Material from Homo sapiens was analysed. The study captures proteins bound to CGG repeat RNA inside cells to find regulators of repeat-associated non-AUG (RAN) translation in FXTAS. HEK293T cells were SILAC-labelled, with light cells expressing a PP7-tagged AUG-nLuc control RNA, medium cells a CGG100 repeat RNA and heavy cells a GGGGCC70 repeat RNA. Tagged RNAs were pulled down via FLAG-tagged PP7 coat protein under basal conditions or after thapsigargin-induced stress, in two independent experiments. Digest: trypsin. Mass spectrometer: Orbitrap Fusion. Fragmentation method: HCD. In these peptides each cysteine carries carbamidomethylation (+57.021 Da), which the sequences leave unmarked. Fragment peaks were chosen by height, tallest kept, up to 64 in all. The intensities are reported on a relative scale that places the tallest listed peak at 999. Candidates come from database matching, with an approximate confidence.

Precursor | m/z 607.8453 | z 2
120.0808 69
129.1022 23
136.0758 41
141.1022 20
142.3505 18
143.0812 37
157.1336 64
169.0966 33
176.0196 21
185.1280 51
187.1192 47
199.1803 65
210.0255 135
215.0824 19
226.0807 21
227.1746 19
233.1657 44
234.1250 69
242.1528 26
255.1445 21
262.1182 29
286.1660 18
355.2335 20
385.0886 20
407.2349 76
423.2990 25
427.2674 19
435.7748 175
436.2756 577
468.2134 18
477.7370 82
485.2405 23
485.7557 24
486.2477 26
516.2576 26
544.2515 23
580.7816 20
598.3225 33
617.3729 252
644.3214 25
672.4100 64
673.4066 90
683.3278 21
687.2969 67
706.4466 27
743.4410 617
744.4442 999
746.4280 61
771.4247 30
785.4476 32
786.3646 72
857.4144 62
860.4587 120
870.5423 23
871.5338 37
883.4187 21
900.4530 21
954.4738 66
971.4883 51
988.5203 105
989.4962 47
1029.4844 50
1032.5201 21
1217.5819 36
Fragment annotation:
m/z 407.2349: y3
m/z 617.3729: y5
m/z 746.4280: y6
m/z 860.4587: y7
m/z 988.5203: y8
m/z 227.1746: b2
m/z 355.2335: b3
m/z 598.3225: b5
m/z 971.4883: y8-17
m/z 485.7557: y8-18^2
m/z 486.2477: y8-17^2
m/z 199.1803: a2
Peptide matches:
1) ILQNEPLPER[Label:13C(6)] - 0.99
Modified residues: a heavy SILAC label on R10; Elemental formula: C47[13C]6H89N15O17; Error: -0.1 ppm; Species: Homo sapiens; Measured neutral mass: 1213.676 Da; Order not fixed by the main ion series: P6-L7, P8-R10